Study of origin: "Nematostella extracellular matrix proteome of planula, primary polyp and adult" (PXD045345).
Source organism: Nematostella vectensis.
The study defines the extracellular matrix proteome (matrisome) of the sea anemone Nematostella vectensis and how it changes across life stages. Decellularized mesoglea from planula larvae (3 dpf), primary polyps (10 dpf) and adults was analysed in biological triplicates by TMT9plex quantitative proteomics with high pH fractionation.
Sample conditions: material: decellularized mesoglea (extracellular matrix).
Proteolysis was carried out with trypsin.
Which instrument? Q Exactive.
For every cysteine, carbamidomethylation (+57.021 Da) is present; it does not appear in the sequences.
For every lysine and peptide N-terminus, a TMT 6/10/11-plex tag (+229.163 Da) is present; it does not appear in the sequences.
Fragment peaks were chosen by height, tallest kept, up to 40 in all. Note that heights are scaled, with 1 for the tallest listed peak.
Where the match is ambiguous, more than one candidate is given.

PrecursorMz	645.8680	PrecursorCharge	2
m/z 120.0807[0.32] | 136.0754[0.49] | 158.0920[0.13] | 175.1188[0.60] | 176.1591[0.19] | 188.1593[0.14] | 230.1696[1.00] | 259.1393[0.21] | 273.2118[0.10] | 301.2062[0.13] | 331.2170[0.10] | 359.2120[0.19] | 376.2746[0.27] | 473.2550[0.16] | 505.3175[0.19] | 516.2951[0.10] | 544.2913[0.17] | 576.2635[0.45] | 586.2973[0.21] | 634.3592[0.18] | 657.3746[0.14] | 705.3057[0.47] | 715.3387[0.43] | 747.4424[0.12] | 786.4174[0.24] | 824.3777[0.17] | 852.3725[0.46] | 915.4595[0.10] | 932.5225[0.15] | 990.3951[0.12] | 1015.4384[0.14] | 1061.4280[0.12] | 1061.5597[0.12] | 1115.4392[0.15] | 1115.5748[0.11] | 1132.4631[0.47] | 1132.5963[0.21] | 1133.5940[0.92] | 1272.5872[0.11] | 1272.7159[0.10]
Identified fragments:
whole tag 230.1696
a1 331.2170
b1 359.2120
y1 376.2746
b2 473.2550
y2 505.3175
a3 516.2951
b3 544.2913
y3 634.3592
b4 657.3746
y4 747.4424
b5 786.4174
b6 915.4595
y6 932.5225
Leading candidate: ENALEEK
Reliability: firm
Formula: C50[13C]8H97N11[15N]2O19 | Theoretical neutral mass: 1289.7233 Da | Explained intensity: 31% | Cleavages seen: 6 of 6 | Precursor neutral mass: 1289.721 Da | Order taken from the database: none